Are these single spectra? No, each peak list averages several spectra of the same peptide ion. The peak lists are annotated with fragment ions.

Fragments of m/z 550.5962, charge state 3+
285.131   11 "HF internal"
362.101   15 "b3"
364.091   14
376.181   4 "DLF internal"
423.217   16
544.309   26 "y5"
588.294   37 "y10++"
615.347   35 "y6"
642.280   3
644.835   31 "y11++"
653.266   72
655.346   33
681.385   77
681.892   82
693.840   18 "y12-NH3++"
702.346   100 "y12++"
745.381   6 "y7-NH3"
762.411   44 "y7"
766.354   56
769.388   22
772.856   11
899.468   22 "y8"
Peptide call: DMDLFEHFAAVAQR
Chance of being right: 0.99
Calculated monoisotopic mass: 1648.7668 Da
Bond coverage: 7 of 13

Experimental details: Organism: Zea mays. Fragmentation: CID.